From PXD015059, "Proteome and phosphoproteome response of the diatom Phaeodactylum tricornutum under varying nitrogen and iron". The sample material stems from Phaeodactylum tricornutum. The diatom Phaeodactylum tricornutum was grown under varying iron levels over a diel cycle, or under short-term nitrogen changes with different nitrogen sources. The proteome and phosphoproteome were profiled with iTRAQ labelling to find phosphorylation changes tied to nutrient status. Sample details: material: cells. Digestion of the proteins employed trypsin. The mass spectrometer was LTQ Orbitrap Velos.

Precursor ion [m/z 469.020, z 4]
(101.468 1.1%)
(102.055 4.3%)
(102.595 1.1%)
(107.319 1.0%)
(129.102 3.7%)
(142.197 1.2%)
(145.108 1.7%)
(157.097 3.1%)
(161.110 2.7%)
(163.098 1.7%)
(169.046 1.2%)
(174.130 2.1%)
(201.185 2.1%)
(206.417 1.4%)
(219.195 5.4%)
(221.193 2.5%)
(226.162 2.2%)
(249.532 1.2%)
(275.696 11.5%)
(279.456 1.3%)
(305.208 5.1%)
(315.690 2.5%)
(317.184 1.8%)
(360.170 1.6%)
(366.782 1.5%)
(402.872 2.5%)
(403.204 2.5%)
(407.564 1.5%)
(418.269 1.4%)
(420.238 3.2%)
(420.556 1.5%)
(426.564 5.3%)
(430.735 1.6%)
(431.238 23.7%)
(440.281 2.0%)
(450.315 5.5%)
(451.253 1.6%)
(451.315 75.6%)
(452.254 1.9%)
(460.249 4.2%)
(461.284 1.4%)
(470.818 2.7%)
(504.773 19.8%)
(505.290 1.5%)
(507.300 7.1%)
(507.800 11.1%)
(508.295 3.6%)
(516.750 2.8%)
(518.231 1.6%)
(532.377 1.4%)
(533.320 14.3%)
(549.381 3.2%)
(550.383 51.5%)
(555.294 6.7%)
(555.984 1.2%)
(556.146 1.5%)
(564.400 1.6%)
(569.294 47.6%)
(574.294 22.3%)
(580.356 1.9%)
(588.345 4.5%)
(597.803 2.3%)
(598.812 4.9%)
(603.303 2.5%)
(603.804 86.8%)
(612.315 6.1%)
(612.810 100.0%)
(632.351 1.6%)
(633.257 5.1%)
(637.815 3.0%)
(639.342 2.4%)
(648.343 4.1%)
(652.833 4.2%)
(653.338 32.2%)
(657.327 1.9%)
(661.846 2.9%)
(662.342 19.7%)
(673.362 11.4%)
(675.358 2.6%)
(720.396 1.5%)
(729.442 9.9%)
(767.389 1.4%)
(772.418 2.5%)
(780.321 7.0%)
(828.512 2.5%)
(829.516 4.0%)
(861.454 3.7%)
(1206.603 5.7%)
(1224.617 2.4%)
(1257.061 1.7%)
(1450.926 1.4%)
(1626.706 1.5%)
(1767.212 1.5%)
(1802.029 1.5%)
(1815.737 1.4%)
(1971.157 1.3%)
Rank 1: [iTRAQ8plex]-RGDIDFESVVK[iTRAQ8plex] (prob. 0.98)
Modifications: an iTRAQ 8-plex tag on the N-terminus and an iTRAQ 8-plex tag on K11; Calculated monoisotopic mass: 1872.0566 Da; Share of listed intensity explained: 65%; Source protein: AAA+ ATPase domain-containing protein (PTTT1_LOCUS55225, A0A8J9SIG7); Organism: Phaeodactylum tricornutum
Peak identities:
451.315	y1
226.162	y1^2
550.383	y2
275.696	y2^2
317.184	b3^2
431.238	b5^2
504.773	b6^2
569.294	b7^2
1224.617	b8
612.810	b8^2
662.342	b9^2
532.377	y2-18
1206.603	b8-18
603.804	b8-18^2
653.338	b9-18^2
102.055	imm. E